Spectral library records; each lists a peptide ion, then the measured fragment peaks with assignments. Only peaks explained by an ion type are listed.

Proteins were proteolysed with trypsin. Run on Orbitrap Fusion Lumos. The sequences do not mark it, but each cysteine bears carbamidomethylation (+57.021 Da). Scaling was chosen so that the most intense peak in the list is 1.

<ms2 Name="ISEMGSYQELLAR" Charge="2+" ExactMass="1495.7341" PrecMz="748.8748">
<mz>102.05 104.05 136.08 173.13 175.12 183.11 189.07 189.09 199.07 201.12 217.08 229.13 233.10 243.08 246.16 261.09 276.10 292.13 312.15 330.16 342.21 348.12 359.24 371.19 405.14 472.32 601.37 711.42 712.40 729.42 892.49 979.52 1018.52 1036.54 1149.58 1150.56 1167.58 1278.61 1296.62 1365.64 1383.65</mz>
<intensity>0.074 0.042 0.030 0.091 0.104 0.153 0.012 0.044 0.043 0.093 0.103 0.012 0.041 0.022 0.099 0.019 0.015 0.020 0.292 0.105 0.011 0.034 0.101 0.013 0.022 0.122 0.143 0.011 0.045 0.241 0.287 0.271 0.088 1.000 0.015 0.021 0.481 0.042 0.206 0.047 0.279</intensity>
<annotation>"imm(E)" "imm(M)" "imm(Y)" "a2" "y1" "b2-18" "internal MG" "internal SE-28" "internal SE-18" "b2" "internal SE" "y2-17" "internal EM-28" "internal EM-18" "y2" "internal EM" "internal MGS" "internal YQ" "b3-18" "b3" "y3-17" "internal SEM" "y3" "internal QEL" "internal SEMG" "y4" "y5" "y6-18" "y6-17" "y6" "y7" "y8" "y9-18" "y9" "y10-18" "y10-17" "y10" "y11-18" "y11" "y12-18" "y12"</annotation>
</ms2>
Certainty: very high

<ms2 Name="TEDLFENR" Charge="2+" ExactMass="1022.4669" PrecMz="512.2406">
<mz>102.05 120.08 158.09 175.12 201.12 203.10 213.09 227.07 229.12 231.10 245.08 272.13 277.12 283.14 289.16 328.11 346.12 376.19 400.19 401.18 418.20 431.21 459.21 503.23 548.25 565.27 661.33 678.36 775.38 776.36 793.38 904.42 922.43</mz>
<intensity>0.022 0.037 0.011 0.066 0.045 0.499 0.024 0.016 0.017 0.250 0.033 0.045 0.020 0.018 0.166 0.044 0.280 0.012 0.012 0.025 0.150 0.019 0.014 0.010 0.036 0.439 0.016 0.351 0.025 0.050 1.000 0.048 0.093</intensity>
<annotation>"imm(E)" "imm(F)" "y1-17" "y1" "internal DL-28" "a2" "b2-18" "internal ED-18" "internal DL" "b2" "internal ED" "y2-17" "internal FE" "y4^2" "y2" "b3-18" "b3" "internal DLF" "y3-18" "y3-17" "y3" "a4" "b4" "precursor-18^2" "y4-17" "y4" "y5-17" "y5" "y6-18" "y6-17" "y6" "y7-18" "y7"</annotation>
</ms2>
Certainty: very high